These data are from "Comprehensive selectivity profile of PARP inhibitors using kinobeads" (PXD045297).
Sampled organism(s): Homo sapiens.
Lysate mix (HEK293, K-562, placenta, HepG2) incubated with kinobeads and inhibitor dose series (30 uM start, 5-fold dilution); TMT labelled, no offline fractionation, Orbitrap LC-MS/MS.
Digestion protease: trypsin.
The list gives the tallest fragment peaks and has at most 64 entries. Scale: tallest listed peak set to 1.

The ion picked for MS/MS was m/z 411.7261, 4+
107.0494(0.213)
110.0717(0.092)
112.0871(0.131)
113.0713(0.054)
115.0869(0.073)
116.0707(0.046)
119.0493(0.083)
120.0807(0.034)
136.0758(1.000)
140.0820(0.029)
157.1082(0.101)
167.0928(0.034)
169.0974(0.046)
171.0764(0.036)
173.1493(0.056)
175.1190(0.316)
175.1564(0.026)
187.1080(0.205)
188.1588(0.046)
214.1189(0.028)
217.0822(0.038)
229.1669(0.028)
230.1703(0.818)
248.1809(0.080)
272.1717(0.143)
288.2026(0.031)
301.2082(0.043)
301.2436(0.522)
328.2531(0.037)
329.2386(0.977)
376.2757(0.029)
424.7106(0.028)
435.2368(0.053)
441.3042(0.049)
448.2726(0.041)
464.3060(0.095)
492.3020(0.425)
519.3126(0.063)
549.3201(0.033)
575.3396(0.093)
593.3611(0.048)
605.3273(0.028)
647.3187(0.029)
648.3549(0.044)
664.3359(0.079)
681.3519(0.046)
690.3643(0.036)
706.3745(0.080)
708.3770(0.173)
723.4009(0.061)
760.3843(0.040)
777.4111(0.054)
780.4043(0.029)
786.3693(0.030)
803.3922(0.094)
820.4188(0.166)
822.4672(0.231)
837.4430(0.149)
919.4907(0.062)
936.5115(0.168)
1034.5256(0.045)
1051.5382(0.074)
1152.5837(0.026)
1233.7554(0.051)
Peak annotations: y1 +R (175.1190); y2 +P (272.1717); y5 +TH[Carbamidomethyl]R (723.4009); y6 +N (837.4430); y7 +V (936.5115); y8 +D (1051.5382); y9 +T (1152.5837); b1 +[TMT6plex]-V (329.2386); b2 +Y (492.3020); b4 +TD (708.3770); y1-18 (157.1082); y4-17 (605.3273); y5-17 (706.3745); y6-17 (820.4188); y7-17 (919.4907); b3-18 (575.3396); b4-18 (690.3643); a1 (301.2436); a2 (464.3060); internal VN (214.1189); internal TD (217.0822); imm(H) (110.0717); imm(R-17) (112.0871); imm(Y) (136.0758); tag ion (230.1703)
Interpretation: [TMT6plex]-VYTDVNTH[Carbamidomethyl]RPR 75%